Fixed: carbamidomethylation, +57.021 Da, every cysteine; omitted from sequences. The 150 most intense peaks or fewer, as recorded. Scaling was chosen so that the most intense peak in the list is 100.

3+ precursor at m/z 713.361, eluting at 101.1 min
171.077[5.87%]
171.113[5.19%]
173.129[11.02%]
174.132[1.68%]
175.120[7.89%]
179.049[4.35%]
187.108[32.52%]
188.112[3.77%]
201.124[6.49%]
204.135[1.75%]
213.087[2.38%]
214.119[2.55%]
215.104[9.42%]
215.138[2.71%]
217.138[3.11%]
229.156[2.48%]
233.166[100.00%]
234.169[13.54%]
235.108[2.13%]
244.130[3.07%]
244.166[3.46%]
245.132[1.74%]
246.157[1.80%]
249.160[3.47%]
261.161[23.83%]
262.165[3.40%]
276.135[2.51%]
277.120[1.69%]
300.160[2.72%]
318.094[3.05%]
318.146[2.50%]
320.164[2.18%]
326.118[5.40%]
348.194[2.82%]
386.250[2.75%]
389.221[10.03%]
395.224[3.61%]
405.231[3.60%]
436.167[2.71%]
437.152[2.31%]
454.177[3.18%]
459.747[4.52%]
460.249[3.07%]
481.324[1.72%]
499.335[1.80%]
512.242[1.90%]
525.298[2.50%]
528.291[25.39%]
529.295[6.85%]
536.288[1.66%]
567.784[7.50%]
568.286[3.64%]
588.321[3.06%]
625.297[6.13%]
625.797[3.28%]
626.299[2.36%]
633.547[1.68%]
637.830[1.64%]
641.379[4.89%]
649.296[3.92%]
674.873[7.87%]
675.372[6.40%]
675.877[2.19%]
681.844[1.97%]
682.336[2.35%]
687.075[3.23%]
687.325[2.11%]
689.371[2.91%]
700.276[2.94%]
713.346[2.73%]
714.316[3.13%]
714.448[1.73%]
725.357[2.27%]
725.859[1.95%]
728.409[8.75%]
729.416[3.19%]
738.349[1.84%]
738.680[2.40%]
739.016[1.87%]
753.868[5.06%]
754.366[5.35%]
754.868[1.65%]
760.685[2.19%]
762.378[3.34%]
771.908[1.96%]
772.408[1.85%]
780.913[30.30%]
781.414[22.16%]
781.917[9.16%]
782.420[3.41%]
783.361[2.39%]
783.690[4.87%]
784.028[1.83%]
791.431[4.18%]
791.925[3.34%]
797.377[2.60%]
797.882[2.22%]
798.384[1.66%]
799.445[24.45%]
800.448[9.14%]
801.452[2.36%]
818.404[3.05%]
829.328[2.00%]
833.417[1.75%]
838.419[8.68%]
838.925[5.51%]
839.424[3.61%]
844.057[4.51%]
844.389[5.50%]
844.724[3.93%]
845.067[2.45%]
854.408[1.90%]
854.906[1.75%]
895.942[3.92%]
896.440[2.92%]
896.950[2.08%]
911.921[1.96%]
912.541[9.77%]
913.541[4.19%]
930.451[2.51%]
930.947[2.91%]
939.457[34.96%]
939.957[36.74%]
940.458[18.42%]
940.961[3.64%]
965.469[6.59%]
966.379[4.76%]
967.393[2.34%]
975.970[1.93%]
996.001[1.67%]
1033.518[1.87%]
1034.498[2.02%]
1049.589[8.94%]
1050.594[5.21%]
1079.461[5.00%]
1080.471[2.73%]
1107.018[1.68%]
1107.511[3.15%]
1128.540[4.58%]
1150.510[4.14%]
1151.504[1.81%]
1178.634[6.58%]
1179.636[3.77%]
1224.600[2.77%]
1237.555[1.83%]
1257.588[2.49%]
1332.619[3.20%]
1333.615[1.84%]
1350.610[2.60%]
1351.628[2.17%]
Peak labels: 175.12 y1, 246.16 y2, 528.29 y5, 641.38 y6, 728.41 y7, 799.45 y8, 1049.59 y10, 525.30 y10²⁺, 1178.63 y11, 674.87 y13²⁺, 780.91 y15²⁺, 838.42 y16²⁺, 895.94 y17²⁺, 939.46 y18²⁺, 996.00 y19²⁺, 261.16 b2, 348.19 b3, 771.91 y15-H2O²⁺, 930.45 y18-H2O²⁺, 233.17 a2, 171.11 internal GL, 173.13 internal IS-CO, 201.12 internal IS, 213.09 internal DP, 318.09 internal SDD, 649.30 internal PDGLEH, 174.13 internal IS-CO 13C, 234.17 a2 13C, 262.17 b2 13C, 529.30 y5 13C, 675.37 y13²⁺ 13C, 675.88 y13²⁺ 13C2, 729.42 y7 13C, 772.41 y15-H2O²⁺ 13C, 781.41 y15²⁺ 13C, 781.92 y15²⁺ 13C2, 782.42 y15²⁺ 13C3, 800.45 y8 13C, 801.45 y8 13C2, 838.93 y16²⁺ 13C, 839.42 y16²⁺ 13C2, 896.44 y17²⁺ 13C, 896.95 y17²⁺ 13C2, 930.95 y18-H2O²⁺ 13C, 939.96 y18²⁺ 13C, 940.46 y18²⁺ 13C2, 940.96 y18²⁺ 13C3, 1050.59 y10 13C, 1179.64 y11 13C
Best match: FISDDPDGLEHIASLPGQAR
Reliability: 99%
Modified residues: none; Theoretical neutral mass: 2137.0440 Da; Explained intensity: 60%; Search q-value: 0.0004; Source protein: Delta-aminolevulinic acid dehydratase (NEMVEDRAFT_v1g171543, A7SKC3); Location: 38-57; Precursor neutral mass: 2137.061 Da; Termini: one end was not made by the enzyme

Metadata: In terms of species, the sample is from Nematostella vectensis. Digestion of the proteins employed trypsin. Note that the data were acquired on Q Exactive with HCD fragmentation.